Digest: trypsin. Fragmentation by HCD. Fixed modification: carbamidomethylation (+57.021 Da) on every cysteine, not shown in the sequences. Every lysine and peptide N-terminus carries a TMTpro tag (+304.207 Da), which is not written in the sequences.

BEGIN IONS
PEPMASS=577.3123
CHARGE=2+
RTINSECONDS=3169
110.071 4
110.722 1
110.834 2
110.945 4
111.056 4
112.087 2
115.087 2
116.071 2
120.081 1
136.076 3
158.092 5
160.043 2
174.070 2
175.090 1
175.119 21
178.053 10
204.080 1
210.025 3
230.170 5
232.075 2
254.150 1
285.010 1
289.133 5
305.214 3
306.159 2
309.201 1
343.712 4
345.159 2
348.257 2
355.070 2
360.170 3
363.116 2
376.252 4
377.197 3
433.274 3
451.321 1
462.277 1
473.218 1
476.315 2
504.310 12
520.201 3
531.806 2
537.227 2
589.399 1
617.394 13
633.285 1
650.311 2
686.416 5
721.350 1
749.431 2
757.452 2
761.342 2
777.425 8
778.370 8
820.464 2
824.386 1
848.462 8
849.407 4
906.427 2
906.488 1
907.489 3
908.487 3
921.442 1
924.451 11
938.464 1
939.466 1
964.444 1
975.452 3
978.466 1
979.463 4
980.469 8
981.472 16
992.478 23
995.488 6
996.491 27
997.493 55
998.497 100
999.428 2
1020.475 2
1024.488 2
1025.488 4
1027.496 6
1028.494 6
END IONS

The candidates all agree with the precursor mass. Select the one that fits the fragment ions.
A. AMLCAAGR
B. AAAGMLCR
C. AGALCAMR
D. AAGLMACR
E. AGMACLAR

AGALCAMR, listed as C. b and y ions matched in the spectrum: 3 for A, 3 for B, 13 for C, 7 for D and 5 for E.

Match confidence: firm, 99%
Annotated peaks: 175.119: y1, 306.159: y2, 377.197: y3, 537.227: y4, 650.311: y5, 721.350: y6, 778.370: y7, 376.252: b1, 433.274: b2, 504.310: b3, 617.394: b4, 777.425: b5, 848.462: b6, 158.092: y1-NH3, 289.133: y2-NH3, 360.170: y3-NH3, 520.201: y4-NH3, 633.285: y5-NH3, 761.342: y7-NH3, 348.257: a1, 476.315: a3, 589.399: a4, 749.431: a5, 820.464: a6, 345.159: internal ALC, 363.116: internal CAM, 112.087: imm R-NH3, 305.214: intact tag